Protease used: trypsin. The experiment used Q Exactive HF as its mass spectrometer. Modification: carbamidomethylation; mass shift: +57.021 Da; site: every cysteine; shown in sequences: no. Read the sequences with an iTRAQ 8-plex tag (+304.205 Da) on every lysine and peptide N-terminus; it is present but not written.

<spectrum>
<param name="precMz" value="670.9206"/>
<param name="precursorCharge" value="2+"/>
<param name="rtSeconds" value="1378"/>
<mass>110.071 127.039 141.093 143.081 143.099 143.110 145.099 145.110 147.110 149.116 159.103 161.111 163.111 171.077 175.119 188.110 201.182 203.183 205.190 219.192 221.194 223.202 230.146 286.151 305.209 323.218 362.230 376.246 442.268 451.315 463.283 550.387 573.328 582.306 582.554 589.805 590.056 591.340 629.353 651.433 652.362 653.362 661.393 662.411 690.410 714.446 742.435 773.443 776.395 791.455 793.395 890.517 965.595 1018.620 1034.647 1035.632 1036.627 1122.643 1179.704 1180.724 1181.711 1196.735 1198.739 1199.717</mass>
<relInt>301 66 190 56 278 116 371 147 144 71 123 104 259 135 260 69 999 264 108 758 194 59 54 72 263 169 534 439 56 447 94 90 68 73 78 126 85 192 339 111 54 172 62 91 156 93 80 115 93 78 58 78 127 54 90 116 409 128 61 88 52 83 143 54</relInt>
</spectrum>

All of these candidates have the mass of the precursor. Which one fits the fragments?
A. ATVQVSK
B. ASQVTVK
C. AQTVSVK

(B)
Match counts for b and y ions: 4 for A, 10 for B and 6 for C.

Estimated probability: 99%
Assigned peaks:
m/z 451.315: y1
m/z 376.246: b1
m/z 591.340: b3
m/z 690.410: b4
m/z 965.595: y6
m/z 773.443: b5-H2O
m/z 651.433: y3
m/z 463.283: b2
m/z 662.411: parent-NH3^2+
m/z 550.387: y2
m/z 890.517: b6
m/z 791.455: b5
m/z 573.328: b3-H2O